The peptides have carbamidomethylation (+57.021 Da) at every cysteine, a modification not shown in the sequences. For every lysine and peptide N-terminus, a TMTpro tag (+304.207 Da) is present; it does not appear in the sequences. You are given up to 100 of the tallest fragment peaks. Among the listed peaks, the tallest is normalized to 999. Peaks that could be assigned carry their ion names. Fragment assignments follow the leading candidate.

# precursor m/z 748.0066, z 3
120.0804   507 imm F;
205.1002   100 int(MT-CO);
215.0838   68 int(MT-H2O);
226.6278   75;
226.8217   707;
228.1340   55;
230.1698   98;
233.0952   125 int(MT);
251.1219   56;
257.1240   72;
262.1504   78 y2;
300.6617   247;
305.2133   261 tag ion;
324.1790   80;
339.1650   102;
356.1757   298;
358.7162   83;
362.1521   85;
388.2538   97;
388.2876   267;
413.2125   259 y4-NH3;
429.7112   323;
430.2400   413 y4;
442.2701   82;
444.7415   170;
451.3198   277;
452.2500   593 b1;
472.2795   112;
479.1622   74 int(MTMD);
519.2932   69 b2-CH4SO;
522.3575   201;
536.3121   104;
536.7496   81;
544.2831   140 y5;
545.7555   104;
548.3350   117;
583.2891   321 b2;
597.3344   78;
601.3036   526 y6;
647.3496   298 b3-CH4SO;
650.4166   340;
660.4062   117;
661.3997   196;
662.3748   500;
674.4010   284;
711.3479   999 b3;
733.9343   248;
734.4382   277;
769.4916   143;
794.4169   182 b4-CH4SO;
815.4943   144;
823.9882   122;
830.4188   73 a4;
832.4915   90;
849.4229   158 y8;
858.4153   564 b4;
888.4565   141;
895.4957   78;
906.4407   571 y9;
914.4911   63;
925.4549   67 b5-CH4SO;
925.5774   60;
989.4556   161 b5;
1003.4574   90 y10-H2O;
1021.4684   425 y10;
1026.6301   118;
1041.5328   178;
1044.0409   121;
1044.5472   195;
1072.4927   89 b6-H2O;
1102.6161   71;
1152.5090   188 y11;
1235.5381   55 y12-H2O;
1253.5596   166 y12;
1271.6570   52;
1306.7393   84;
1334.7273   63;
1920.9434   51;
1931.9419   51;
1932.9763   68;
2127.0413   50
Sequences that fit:
1. M(+15.99)MQFMTMDGTFGNPASR	0.98
Mods: oxidation on M1
Elemental formula: C88[13C]7H149N23[15N]2O29S4
Calculated monoisotopic mass: 2241.0011 Da
Precursor error: -1.4 ppm
Backbone bonds with an ion: 13 of 16
Observed mass: 2240.998 Da
Order not fixed by the main ion series: T10-F11, P14-A15, S16-R17

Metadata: The peptides result from digestion with trypsin. The spectra were recorded on Orbitrap Fusion Lumos.